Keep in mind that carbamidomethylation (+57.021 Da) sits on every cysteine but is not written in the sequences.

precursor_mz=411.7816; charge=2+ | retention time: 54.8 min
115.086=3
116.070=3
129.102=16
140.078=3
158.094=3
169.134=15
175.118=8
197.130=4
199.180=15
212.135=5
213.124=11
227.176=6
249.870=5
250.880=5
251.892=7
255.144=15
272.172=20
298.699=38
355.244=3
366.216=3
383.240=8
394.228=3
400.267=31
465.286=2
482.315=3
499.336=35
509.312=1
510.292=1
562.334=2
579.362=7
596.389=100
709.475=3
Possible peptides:
1) ILPVKPR (prob. 0.99)
Calculated monoisotopic mass: 821.5487 Da
Share of listed intensity explained: 81%
Cleavages seen: 6 of 6
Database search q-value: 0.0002
Observed mass: 821.549 Da
Peak annotations:
- 158.094: y1-17
- 169.134: internal PV-28
- 175.118: y1
- 197.130: internal PV
- 199.180: a2
- 227.176: b2
- 255.144: y2-17
- 272.172: y2
- 298.699: y5^2+
- 355.244: y6^2+
- 383.240: y3-17
- 400.267: y3
- 499.336: y4
- 579.362: y5-17
- 596.389: y5
- 709.475: y6

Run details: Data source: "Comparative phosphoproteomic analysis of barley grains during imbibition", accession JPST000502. The sample: organism: Hordeum vulgare; strain: Golden Promise; material: embryo; extract: phosphopeptide enrichment (HAMMOC, titania). The sample was digested using trypsin. Acquisition instrument: TripleTOF 5600.